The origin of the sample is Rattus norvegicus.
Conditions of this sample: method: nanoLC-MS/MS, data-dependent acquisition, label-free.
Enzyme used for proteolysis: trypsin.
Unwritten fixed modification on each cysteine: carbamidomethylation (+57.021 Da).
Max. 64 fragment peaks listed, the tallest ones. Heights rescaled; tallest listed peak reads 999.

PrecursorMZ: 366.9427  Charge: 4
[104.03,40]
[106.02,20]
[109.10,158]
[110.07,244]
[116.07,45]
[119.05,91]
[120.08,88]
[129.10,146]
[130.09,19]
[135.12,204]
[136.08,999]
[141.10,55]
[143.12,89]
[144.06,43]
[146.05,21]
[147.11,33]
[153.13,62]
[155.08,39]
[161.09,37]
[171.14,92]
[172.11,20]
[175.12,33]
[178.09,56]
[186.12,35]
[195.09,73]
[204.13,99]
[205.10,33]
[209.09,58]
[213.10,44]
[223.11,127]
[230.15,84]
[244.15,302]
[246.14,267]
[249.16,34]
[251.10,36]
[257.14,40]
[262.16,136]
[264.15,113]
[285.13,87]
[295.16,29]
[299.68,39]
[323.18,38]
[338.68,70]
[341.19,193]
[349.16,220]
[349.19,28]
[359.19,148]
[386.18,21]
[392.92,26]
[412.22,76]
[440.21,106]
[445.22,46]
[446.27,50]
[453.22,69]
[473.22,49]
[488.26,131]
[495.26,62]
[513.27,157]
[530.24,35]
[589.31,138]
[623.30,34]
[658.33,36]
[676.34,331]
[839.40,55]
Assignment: TKEPGIYSTFHGK, almost certain, 99%
Modified residues: none
Chemical formula: C67H101N17O20
Calculated mass: 1463.7409 Da
Error: +0.6 ppm
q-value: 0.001
Organism: Rattus norvegicus
Observed mass: 1463.742 Da
Order taken from the database: T1-K2, P4-G5
Explained peaks:
147.11 y1
204.13 y2
341.19 y3
488.26 y4
589.31 y5
295.16 y5 2+
676.34 y6
338.68 y6 2+
839.40 y7
230.15 b2
359.19 b3
513.27 b5
257.14 b5 2+
129.10 y1-H2O
130.09 y1-NH3
186.12 y2-H2O
323.18 y3-H2O
658.33 y6-H2O
495.26 b5-H2O
155.08 int. PG
195.09 int. HG
223.11 int. YS-CO
251.10 int. YS
285.13 int. FH
386.18 int. TFH
412.22 int. KEPG
473.22 int. STFH
110.07 immonium H
120.08 immonium F
136.08 immonium Y